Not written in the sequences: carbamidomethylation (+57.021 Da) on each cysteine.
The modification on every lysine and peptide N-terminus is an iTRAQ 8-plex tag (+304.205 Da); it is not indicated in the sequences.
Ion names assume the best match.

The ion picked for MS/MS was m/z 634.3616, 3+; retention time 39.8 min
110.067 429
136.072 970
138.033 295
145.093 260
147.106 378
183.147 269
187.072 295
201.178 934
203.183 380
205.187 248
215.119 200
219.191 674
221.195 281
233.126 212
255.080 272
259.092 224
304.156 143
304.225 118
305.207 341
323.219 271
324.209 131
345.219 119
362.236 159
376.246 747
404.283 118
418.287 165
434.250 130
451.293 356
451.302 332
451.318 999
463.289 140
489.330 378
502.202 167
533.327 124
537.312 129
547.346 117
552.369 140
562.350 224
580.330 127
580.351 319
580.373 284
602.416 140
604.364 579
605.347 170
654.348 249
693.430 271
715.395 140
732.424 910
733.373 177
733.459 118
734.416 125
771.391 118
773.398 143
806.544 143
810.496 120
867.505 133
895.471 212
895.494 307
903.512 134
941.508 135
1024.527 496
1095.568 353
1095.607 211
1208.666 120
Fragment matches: b1 at 376.246, y1 at 451.318, b2 at 489.330, y2-18 at 562.350, y2 at 580.351, b3 at 604.364, b4-17 at 715.395, b4 at 732.424, y4 at 806.544, b5 at 895.494, b6 at 1024.527, b7 at 1095.568, b8 at 1208.666
Call: ALDQYEALLEK (0.99)
PTMs: only the fixed ones; Chemical formula: C72[13C]14H141N19[15N]2O26; Theoretical neutral mass: 1900.0767 Da; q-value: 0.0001; From protein: Structural maintenance of chromosomes protein (Ahy_B02g058606, A0A445AEY8); Organism: Arachis hypogaea; Order not shown by the fragments: none

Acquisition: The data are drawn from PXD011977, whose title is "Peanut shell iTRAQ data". The biological material was derived from Arachis hypogaea. The digestion used trypsin. Which instrument? TripleTOF 5600.